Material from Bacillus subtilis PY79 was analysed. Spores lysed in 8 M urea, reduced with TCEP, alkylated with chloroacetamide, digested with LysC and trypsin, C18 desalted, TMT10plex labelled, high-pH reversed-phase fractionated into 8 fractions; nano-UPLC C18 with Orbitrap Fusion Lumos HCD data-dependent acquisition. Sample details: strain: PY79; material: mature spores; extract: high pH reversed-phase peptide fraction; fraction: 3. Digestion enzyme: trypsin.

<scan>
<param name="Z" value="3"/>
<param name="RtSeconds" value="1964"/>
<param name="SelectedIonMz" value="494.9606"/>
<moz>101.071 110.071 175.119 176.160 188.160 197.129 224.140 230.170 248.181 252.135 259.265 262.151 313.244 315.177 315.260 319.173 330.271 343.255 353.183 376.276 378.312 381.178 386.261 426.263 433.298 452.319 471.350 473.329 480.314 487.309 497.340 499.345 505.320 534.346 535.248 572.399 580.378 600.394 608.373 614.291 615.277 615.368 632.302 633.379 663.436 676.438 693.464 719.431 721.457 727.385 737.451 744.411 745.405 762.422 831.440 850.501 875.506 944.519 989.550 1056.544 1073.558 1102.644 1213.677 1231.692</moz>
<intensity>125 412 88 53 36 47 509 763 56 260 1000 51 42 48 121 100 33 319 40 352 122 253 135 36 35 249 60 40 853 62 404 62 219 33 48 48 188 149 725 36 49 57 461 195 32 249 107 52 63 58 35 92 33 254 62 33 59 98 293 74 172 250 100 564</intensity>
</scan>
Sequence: [+229.1629]-IHQIEQEK[+229.1629] [high, 99%]
Chemical formula: C60[13C]8H113N15[15N]2O19
Monoisotopic mass: 1481.8608 Da
Precursor mass error: -0.5 ppm
Intensity explained: 45%
Source protein: Uncharacterized protein YsxE (ysxE, P37964)
Position in protein: 324-331
Taxon: Bacillus subtilis
Residues whose order the peaks leave open: none
Ion assignments:
376.28	y1
505.32	y2
633.38	y3
762.42	y4
875.51	y5
343.26	b1
480.31	b2
608.37	b3
721.46	b4
850.50	b5
487.31	y2-H2O
615.37	y3-H2O
744.41	y4-H2O
315.26	a1
452.32	a2
580.38	a3
693.46	a4
101.07	Q immonium
110.07	H immonium
230.17	cleaved tag